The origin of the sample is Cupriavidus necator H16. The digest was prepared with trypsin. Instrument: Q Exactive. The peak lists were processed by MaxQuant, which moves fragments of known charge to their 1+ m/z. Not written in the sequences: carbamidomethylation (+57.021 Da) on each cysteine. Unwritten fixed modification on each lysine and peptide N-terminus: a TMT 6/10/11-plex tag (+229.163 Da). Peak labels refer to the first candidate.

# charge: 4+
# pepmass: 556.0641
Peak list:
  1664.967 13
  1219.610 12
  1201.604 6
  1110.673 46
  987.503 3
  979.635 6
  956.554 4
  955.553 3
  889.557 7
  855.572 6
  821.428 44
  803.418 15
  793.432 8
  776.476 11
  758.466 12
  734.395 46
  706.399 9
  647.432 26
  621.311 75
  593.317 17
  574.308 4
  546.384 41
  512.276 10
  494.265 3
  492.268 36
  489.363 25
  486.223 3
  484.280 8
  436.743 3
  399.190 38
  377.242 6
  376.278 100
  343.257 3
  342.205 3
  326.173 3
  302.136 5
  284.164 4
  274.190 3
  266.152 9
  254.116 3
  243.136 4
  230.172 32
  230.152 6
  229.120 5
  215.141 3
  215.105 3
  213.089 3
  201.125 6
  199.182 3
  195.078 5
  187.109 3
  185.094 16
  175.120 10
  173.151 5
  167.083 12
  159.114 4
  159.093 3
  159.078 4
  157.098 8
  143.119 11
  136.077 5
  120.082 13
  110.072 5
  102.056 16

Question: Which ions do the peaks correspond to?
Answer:
imm(E): 102.056
imm(F): 120.082
SP-CO internal: 157.098
TG internal: 159.078
SV-CO internal: 159.114
SP-H2O internal: 167.083
SP internal: 185.094
SV internal: 187.109
LS internal: 201.125
VD internal: 215.105
EL-CO internal: 215.141
DL internal: 229.120
whole tag: 230.172
EL internal: 243.136
PSV-H2O internal: 266.152
PSV internal: 284.164
SVD internal: 302.136
DLL internal: 342.205
y1: 376.278
b1: 377.242
PSVD internal: 399.190
y2: 489.363
b2: 492.268
PSVDL internal: 512.276
y3: 546.384
a3: 593.317
b3: 621.311
y4: 647.432
a4: 706.399
b4: 734.395
y5-H2O: 758.466
y5: 776.476
a5: 793.432
b5-H2O: 803.418
b5: 821.428
y6: 889.557
b7-H2O: 987.503
b9-H2O: 1201.604
b9: 1219.610

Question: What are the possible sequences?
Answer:
1. FDELSPSVDLLETGIK: 99%